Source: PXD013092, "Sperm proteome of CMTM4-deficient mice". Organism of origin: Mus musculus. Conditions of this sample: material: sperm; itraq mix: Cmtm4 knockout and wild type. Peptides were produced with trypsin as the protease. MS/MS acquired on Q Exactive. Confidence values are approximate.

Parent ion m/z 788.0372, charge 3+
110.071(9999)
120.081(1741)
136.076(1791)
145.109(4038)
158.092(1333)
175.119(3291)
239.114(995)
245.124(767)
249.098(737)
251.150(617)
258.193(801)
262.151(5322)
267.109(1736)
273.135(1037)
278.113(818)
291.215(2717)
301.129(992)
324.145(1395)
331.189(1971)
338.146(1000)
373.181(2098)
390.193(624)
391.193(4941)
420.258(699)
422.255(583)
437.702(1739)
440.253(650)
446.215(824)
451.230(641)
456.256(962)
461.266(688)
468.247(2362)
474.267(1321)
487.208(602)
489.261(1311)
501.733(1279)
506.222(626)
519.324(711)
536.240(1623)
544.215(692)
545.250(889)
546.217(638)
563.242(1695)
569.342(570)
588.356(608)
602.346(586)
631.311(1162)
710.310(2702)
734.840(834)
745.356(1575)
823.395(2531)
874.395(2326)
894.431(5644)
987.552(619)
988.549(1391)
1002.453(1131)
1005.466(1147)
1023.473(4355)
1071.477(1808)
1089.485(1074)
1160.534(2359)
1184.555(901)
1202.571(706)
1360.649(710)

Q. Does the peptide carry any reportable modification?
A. Yes, the peptide bears an iTRAQ 4-plex tag on the N-terminus.

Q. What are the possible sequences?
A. (itraq4)-WHYNEQSLHEALFGDESR
Estimated confidence: 99%

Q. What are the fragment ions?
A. [(110.071, "H immonium"), (120.081, "F immonium"), (136.076, "Y immonium"), (145.109, "tag ion"), (158.092, "y1-17"), (175.119, "y1"), (239.114, "internal HE-28"), (245.124, "y2-17"), (249.098, "internal HE-18"), (251.150, "internal LH"), (262.151, "y2"), (267.109, "internal HE"), (273.135, "internal HY-28"), (278.113, "internal YN"), (301.129, "internal HY"), (331.189, "b1"), (338.146, "internal HEA"), (373.181, "b4^2"), (391.193, "y3"), (437.702, "b5^2"), (440.253, "a2"), (451.230, "internal LHEA"), (468.247, "b2"), (501.733, "b6^2"), (506.222, "y4"), (536.240, "b7-18^2"), (544.215, "internal HYNE"), (545.250, "b7^2"), (546.217, "y5-17"), (563.242, "y5"), (631.311, "b3"), (710.310, "y6"), (734.840, "b10^2"), (745.356, "b4"), (823.395, "y7"), (874.395, "b5"), (894.431, "y8"), (1002.453, "b6"), (1005.466, "y9-18"), (1023.473, "y9"), (1071.477, "b7-18"), (1089.485, "b7"), (1160.534, "y10"), (1184.555, "b8-18"), (1202.571, "b8"), (1360.649, "y12")]

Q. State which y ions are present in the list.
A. y1, y2, y3, y4, y5, y6, y7, y8, y9, y10 and y12.

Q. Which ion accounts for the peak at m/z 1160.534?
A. Ion y10 is the peak at m/z 1160.534: the last 10 residues (HEALFGDESR), charge 1+.

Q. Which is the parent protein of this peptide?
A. Armadillo repeat-containing protein 12 (Armc12, Q80X86), residues 272 to 289.